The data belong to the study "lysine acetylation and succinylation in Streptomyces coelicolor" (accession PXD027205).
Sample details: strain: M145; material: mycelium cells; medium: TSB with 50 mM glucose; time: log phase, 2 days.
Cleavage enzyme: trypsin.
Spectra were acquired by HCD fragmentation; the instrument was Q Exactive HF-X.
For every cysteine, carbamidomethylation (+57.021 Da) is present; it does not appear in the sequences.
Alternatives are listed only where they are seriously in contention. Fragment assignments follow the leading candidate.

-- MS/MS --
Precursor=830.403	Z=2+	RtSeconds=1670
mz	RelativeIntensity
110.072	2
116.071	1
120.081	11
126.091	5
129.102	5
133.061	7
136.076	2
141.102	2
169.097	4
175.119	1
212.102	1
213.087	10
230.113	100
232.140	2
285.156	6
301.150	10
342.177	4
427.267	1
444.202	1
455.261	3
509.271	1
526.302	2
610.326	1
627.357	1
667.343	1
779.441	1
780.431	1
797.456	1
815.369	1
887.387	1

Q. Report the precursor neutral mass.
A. Neutral mass = 2 × (m/z − 1.00728) = 1658.791 Da.

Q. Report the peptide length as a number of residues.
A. 17 residues.

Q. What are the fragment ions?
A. 133.061 = y1 | 230.113 = y2 | 301.150 = y3 | 285.156 = b2 | 342.177 = b3 | 455.261 = b4 | 526.302 = b5 | 797.456 = b8 | 212.102 = y2-H2O | 213.087 = y2-NH3 | 509.271 = b5-NH3 | 667.343 = b7-NH3 | 779.441 = b8-H2O | 780.431 = b8-NH3 | 427.267 = a4 | 141.102 = AP-CO internal | 169.097 = AP internal | 120.081 = imm(F) | 126.091 = imm(K(ac)-NH3)

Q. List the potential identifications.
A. NK[Acetyl]GLATGLGDEGGFAPN
How sure: very strong
Competing matches: nothing close

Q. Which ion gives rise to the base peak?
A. The peak at m/z 230.113 is assigned to y2, which represents the last 2 residues (PN), charge 1+.

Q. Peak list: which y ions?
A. y1, y2 and y3.

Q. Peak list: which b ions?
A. b2, b3, b4, b5 and b8.

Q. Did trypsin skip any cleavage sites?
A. Zero.